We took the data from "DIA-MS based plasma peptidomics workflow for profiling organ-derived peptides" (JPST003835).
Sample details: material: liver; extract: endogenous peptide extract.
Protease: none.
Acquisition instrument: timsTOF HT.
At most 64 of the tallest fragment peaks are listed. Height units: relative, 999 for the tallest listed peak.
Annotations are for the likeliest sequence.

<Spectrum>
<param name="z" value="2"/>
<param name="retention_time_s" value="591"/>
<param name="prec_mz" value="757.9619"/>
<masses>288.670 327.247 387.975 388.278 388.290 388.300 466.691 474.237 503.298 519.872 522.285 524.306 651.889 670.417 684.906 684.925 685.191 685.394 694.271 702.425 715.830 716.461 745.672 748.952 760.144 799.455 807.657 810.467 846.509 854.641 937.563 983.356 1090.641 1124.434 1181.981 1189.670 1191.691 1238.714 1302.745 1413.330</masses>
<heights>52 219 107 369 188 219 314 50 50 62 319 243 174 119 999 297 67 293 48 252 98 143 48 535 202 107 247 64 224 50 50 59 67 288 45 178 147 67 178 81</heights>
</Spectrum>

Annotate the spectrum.
b12++ = 684.906; parent-H2O++ = 748.952; b5-H2O+ = 524.306; y3+ = 388.290; y10+ = 1189.670; y11+ = 1302.745; y11++ = 651.889; y6+ = 716.461; b6+ = 670.417; b7+ = 799.455; b11-NH3+ = 1238.714

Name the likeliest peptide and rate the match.
LVITDKEKAEKLK
Match confidence: confident

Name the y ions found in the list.
y3, y6, y10 and y11.

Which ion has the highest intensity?
The annotation at m/z 684.906 is b12++, which stands for the first 12 residues (LVITDKEKAEKL), charge 2+.

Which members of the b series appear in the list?
b6, b7 and b12.

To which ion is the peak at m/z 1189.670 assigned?
m/z 1189.670 is labelled y10+, which refers to the last 10 residues (TDKEKAEKLK), charge 1+.